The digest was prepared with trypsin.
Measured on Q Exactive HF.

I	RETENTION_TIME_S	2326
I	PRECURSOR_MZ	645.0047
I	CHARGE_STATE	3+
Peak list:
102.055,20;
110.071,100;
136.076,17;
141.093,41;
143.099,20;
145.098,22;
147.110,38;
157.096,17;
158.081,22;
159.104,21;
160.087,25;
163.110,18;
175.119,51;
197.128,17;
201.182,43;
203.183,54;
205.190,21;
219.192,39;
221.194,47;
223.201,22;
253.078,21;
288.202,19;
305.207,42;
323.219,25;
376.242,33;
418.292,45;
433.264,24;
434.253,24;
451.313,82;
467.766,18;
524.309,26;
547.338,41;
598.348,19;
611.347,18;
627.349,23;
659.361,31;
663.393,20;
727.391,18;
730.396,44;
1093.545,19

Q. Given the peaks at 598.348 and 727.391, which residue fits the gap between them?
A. The residue mass of glutamate (E) is 129.043, which matches the gap of 129.043.

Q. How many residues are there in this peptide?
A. The peptide has 12 residues.

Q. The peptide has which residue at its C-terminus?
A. K, that is, lysine.

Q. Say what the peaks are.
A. [(102.06, "imm(E)"), (305.21, "tag ion"), (376.24, "b1"), (433.26, "b2"), (451.31, "y1"), (598.35, "y2"), (659.36, "b4"), (663.39, "y3-CH4SO"), (727.39, "y3"), (730.40, "b5"), (1093.55, "b8")]

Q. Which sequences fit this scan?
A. [iTRAQ8plex]-AGPEAFSEIEM[Oxidation]K[iTRAQ8plex]
Probability: 90%
Other contenders: none close

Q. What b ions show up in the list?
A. b1, b2, b4, b5 and b8.

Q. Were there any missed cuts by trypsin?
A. Missed cleavages: none.